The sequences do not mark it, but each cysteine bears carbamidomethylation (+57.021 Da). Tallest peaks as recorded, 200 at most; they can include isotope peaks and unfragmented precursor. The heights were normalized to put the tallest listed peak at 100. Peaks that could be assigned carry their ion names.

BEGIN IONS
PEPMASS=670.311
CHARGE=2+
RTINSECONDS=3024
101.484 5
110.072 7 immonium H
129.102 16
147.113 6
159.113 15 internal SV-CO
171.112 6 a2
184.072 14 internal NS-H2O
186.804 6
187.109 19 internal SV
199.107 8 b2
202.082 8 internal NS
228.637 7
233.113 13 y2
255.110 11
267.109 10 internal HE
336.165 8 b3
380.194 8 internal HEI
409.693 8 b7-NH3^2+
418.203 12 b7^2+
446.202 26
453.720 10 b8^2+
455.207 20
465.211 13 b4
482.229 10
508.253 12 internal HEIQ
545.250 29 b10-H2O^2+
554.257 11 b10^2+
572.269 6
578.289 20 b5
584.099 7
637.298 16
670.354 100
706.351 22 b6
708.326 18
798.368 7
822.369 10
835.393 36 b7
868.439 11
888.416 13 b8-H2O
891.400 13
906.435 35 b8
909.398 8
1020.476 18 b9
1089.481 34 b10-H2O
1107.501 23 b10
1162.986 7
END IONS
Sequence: TPHEIQEANSVD, firm
Mods: none | Bond coverage: 9 of 11 | Protein: Cytochrome b-c1 complex subunit Rieske, mitochondrial (RIP1, P08067) | Residues: 122-133 | Protein's organism: Saccharomyces cerevisiae | Observed mass: 1338.607 Da | Order not shown by the fragments: T1-P2, V11-D12

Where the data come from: Species of origin: Saccharomyces cerevisiae. Sample conditions: material: mitochondria. The enzyme used for digestion was trypsin. Acquisition was done on Orbitrap Exploris 480.